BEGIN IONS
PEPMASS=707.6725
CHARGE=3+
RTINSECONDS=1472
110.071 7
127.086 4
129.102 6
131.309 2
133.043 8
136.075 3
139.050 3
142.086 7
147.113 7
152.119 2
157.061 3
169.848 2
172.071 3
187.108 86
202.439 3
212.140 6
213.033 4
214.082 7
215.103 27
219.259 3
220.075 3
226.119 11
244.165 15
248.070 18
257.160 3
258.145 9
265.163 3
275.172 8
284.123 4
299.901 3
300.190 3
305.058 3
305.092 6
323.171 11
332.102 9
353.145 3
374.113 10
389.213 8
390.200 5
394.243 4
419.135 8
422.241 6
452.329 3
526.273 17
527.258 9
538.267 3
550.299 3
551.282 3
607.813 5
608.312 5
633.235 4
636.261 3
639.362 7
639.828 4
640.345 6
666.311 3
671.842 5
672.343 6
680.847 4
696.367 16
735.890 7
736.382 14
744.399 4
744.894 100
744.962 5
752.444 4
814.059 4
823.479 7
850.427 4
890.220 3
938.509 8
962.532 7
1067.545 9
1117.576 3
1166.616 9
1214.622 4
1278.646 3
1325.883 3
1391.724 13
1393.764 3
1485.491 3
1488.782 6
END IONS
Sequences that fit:
#1 DVSC[+57.0215]GNPPQVEN[+0.9840]AIIHNQK | confident, 99%
Formula: C88H141N27O32S
Calculated monoisotopic mass: 2119.9957 Da
Peak labels: {"Imm-H": 110.071, "y1-H2O": 129.102, "Imm-C(cam)": 133.043, "y1": 147.113, "internal-GN": 172.071, "a2": 187.108, "b2": 215.103, "internal-SC[+57.0215]-CO": 220.075, "internal-PQ": 226.119, "internal-SC[+57.0215]": 248.070, "y2-H2O": 257.160, "y2-NH3": 258.145, "y2": 275.172, "b3-H2O": 284.123, "internal-SC[+57.0215]G": 305.092, "internal-PPQ": 323.171, "internal-C[+57.0215]GN": 332.102, "y3": 389.213, "internal-SC[+57.0215]GN": 419.135, "internal-PPQV": 422.241, "y4": 526.273, "internal-PPQVE": 551.282, "b6": 633.235, "y5": 639.362, "internal-PPQVEN[+0.9840]": 666.311, "y12++": 696.367, "y13-H2O++": 735.890, "y13-NH3++": 736.382, "y13++": 744.894, "y6": 752.444, "y7": 823.479, "y8": 938.509, "y9": 1067.545, "y10": 1166.616, "y12": 1391.724, "y13": 1488.782}

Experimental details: Enzymatic digestion was performed using trypsin. MS used: Q Exactive.